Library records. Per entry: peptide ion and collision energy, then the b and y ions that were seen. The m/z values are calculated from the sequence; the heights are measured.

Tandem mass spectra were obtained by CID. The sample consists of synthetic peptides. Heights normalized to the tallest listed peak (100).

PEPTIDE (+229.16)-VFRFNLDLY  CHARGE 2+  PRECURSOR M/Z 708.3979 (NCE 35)
295.165	1	y2
329.239	3	b1
390.242	1	b4++
447.263	1	b5++
470.748	1	y7++
476.307	2	b2
503.805	4	b6++
544.282	3	y8++
561.319	100	b7++
617.861	36	b8++
632.408	2	b3
637.319	2	y5
893.519	1	b5
940.489	1	y7
1087.557	5	y8
1121.630	2	b7
1234.715	1	b8

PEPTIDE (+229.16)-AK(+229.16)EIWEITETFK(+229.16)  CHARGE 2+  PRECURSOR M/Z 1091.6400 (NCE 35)
376.276	88	y1
523.344	52	y2
548.808	3	y7++
608.361	23	b6++
624.392	78	y3
641.848	2	y8++
658.465	35	b2
664.903	13	b7++
698.390	1	y9++
715.426	13	b8++
753.434	41	y4
779.948	20	b9++
787.508	96	b3
830.472	37	b10++
854.482	84	y5
900.592	75	b4
904.006	73	b11++
941.540	47	y11++
967.566	74	y6
1096.609	39	y7
1215.714	94	b6
1282.688	86	y8
1328.798	100	b7
1395.772	67	y9
1429.846	29	b8
1524.815	40	y10
1558.888	80	b9
1659.936	29	b10
1807.004	90	b11
1882.073	15	y11

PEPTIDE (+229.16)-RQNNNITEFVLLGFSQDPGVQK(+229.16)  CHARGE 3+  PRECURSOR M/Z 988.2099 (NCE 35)
376.276	16	y1
379.242	4	y5++
386.271	3	b1
428.733	2	b5++
436.756	1	y6++
485.275	2	b6++
500.785	2	y7++
504.334	13	y2
514.330	1	b2
535.799	2	b7++
544.301	1	y8++
600.320	12	b8++
603.403	4	y3
617.835	7	y9++
628.373	1	b3
646.346	3	y10++
660.424	6	y4
673.854	14	b9++
702.888	3	y11++
723.389	31	b10++
742.416	3	b4
757.477	100	y5
759.430	6	y12++
779.931	39	b11++
808.964	4	y13++
836.473	45	b12++
856.459	5	b5
864.983	36	b13++
872.504	18	y6
882.498	2	y14++
938.518	29	b14++
947.020	7	y15++
969.543	15	b6
982.034	4	b15++
997.543	2	y16++
1000.562	29	y7
1046.063	13	b16++
1054.085	1	y17++
1070.590	3	b7
1087.594	18	y8
1103.576	84	b17++
1111.107	2	y18++
1152.103	2	b18++
1180.613	4	b19++
1199.633	4	b8
1225.150	2	y20++
1230.148	11	b20++
1234.663	8	y9
1289.179	6	y21++
1291.684	26	y10
1294.177	12	b21++
1346.701	4	b9
1404.768	16	y11
1445.770	6	b10
1517.853	5	y12
1558.854	4	b11
1616.921	2	y13
1671.938	5	b12
1728.959	4	b13
1876.028	1	b14

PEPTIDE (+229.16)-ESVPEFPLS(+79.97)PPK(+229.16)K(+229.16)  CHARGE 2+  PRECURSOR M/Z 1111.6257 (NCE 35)
359.213	2	b1
376.276	3	y1
446.245	6	b2
545.313	23	b3
604.364	2	y6++
652.891	1	y7++
733.534	3	y2
771.409	11	b5
790.946	11	y9++
830.586	4	y3
839.473	5	y10++
918.477	23	b6
923.991	100	b12++
927.639	87	y4
932.523	4	y12++
1015.530	3	b7
1094.638	7	y5
1128.614	3	b8
1207.722	7	y6
1304.774	7	y7
1451.843	3	y8
1580.885	9	y9
1677.938	9	y10

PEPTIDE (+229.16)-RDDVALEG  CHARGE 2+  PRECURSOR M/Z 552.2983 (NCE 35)
318.166	2	y3
358.200	8	b4++
386.271	2	b1
389.203	1	y4
393.719	26	b5++
450.261	31	b6++
488.271	3	y5
501.298	21	b2
514.782	100	b7++
616.325	12	b3
715.394	3	b4
786.431	11	b5
899.515	10	b6

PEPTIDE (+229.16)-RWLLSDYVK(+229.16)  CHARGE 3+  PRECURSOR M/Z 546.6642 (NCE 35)
188.642	1	y1++
286.679	2	b2++
343.221	8	b3++
376.276	69	y1
377.221	14	y4++
386.271	10	b1
399.763	4	b4++
420.737	2	y5++
443.279	8	b5++
475.344	26	y2
477.279	3	y6++
500.793	100	b6++
533.821	9	y7++
582.324	14	b7++
626.861	4	y8++
631.858	16	b8++
638.407	46	y3
685.435	3	b3
753.434	6	y4
798.519	3	b4
840.466	4	y5
1000.578	4	b6

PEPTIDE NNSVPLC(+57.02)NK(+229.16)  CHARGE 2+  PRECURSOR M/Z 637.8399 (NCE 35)
229.093	6	b2
316.125	3	b3
376.276	5	y1
415.194	11	b4
430.747	17	y5++
480.281	2	y6++
490.319	4	y2
523.797	3	y7++
580.818	4	y8++
625.330	3	b6
650.349	3	y3
763.433	1	y4
785.361	1	b7
860.486	100	y5
959.555	3	y6
1046.587	3	y7

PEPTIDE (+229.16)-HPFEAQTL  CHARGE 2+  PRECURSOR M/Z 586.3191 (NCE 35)
233.150	9	y2
361.208	3	y3
367.229	17	b1
370.700	7	b4++
406.219	11	b5++
432.245	1	y4
464.282	5	b2
470.248	100	b6++
520.772	85	b7++
561.288	3	y5
611.350	9	b3
740.393	15	b4
805.409	14	y7
811.430	19	b5
939.489	21	b6

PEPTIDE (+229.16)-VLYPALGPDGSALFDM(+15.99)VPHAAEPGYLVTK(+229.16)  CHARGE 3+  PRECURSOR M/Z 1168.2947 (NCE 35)
329.239	2	b1
376.276	7	y1
442.323	18	b2
455.284	1	y6++
477.323	11	y2
576.392	8	y3
605.386	42	b3
689.476	7	y4
702.439	2	b4
707.898	4	y11++
756.425	38	y12++
773.476	17	b5
805.959	6	y13++
852.539	6	y5
879.477	13	y14++
886.560	36	b6
909.561	5	y6
943.581	16	b7
1006.613	100	y7
1010.524	7	y16++
1040.634	2	b8
1067.066	7	y17++
1102.585	7	y18++
1113.577	12	b19++
1135.656	33	y8
1146.101	7	y19++
1149.095	13	b20++
1155.661	12	b9
1184.614	3	b21++
1206.693	29	y9
1212.683	3	b10
1232.125	3	y21++
1249.135	29	b22++
1277.730	22	y10
1280.651	6	y22++
1297.662	2	b23++
1299.715	5	b11
1309.162	10	y23++
1326.172	3	b24++
1365.704	4	y24++
1370.752	9	b12
1401.223	1	y25++
1407.704	2	b25++
1414.789	5	y11
1449.749	42	y26++
1464.246	3	b26++
1483.836	8	b13
1511.842	48	y12
1513.780	12	b27++
1531.281	3	y27++
1564.304	5	b28++
1587.823	12	y28++
1610.910	1	y13
1630.904	5	b14
1745.931	10	b15
1757.946	2	y14
1892.967	3	b16
1992.035	15	b17

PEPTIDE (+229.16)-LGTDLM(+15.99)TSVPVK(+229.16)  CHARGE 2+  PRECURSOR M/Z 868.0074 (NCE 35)
343.254	5	b1
376.276	28	y1
400.276	3	b2
475.344	3	y2
501.323	4	b3
572.397	100	y3
616.350	54	b4
617.849	3	y9++
671.465	9	y4
729.434	10	b5
758.497	11	y5
876.470	2	b6
977.518	4	b7
1006.580	4	y7
1064.550	7	b8
1119.665	22	y8
1163.618	27	b9
1234.691	3	y9
1335.739	1	y10
1359.739	8	b11
1392.761	5	y11